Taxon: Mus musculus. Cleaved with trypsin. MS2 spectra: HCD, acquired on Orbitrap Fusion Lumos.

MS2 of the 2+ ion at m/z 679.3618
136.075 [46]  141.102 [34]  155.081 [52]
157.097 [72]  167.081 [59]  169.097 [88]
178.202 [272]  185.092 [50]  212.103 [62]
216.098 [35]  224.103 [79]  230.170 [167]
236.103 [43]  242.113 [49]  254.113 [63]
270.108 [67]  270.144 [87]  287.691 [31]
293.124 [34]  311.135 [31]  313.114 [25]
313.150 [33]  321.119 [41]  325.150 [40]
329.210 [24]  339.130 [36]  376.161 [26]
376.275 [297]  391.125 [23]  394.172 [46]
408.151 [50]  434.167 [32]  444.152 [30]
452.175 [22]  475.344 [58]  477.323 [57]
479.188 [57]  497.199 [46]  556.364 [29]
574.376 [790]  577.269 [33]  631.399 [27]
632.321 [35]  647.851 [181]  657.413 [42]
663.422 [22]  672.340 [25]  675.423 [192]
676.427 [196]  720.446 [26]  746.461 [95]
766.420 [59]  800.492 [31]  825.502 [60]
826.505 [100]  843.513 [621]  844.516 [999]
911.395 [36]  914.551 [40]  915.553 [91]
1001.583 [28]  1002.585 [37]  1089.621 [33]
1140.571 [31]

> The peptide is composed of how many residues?
A total of 12 residues.

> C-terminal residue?
K, that is, lysine.

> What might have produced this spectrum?
1. DGPSSAPATPTK(tmt): 99%

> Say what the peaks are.
y3	574.376
y6	843.513
y1	376.275
y4	675.423
cleaved tag	230.170
y5	746.461
PAT internal	270.144
b3	270.108
y6-H2O	825.502
y2	477.323
a3	242.113
b6-H2O	497.199
y4-H2O	657.413
y7	914.551
b4-H2O	339.130
y3-H2O	556.364
y8	1001.583

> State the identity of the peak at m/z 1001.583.
Ion: y8. m/z: 1001.583. Corresponds to the last 8 residues (SAPATPTK), charge 1+.